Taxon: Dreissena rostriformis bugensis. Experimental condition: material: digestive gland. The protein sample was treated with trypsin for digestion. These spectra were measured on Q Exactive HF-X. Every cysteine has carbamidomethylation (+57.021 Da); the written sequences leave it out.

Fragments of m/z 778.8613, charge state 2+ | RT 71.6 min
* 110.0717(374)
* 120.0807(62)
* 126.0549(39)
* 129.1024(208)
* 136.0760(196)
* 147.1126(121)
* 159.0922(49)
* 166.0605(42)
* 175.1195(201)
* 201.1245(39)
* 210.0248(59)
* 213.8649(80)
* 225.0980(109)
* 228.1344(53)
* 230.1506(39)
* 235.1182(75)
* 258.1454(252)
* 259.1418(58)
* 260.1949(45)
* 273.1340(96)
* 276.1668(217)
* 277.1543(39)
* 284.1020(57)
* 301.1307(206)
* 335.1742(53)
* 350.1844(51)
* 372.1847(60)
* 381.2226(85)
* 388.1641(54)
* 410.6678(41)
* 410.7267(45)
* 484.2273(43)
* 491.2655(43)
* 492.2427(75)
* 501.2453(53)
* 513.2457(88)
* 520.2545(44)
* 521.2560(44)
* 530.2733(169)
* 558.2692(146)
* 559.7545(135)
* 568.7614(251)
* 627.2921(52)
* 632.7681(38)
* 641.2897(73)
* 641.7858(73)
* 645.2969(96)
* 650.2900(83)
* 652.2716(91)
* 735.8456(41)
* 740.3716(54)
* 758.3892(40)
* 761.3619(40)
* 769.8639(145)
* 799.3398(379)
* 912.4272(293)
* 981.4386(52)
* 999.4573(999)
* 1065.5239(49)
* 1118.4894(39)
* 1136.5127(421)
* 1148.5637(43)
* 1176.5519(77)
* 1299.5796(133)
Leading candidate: SGIYHSIFCSQ[Deamidated]TR
Posterior probability: 98%
Next best: n/a
Calculated mass: 1555.7089 Da
Error: -0.6 ppm
Intensity explained: 78%
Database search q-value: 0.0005
Protein match: Cathepsin L (DPMN_181180, A0A9D4DFR1)
Protein positions: 263-275
Residues whose order the peaks leave open: S1-I3, S10-Q11
What each peak is:
y1	175.1195
y2	276.1668
y4	492.2427
y5	652.2716
y6	799.3398
y7	912.4272
y8	999.4573
y9	1136.5127
y9(2+)	568.7614
y10	1299.5796
y10(2+)	650.2900
b3	258.1454
b5	558.2692
b6	645.2969
b7	758.3892
b11(2+)	641.2897
y2-NH3	259.1418
y8-H2O	981.4386
y9-H2O	1118.4894
y9-H2O(2+)	559.7545
y10-NH3(2+)	641.7858
b6-H2O	627.2921
b7-H2O	740.3716
b11-NH3(2+)	632.7681
a3	230.1506
a5	530.2733
precursor-H2O(2+)	769.8639
int. SI	201.1245
int. HS	225.0980
int. YH-CO	273.1340
int. IY	277.1543
int. YH	301.1307
int. YHS	388.1641
int. IYHS	501.2453
imm. H	110.0717
imm. F	120.0807
imm. Y	136.0760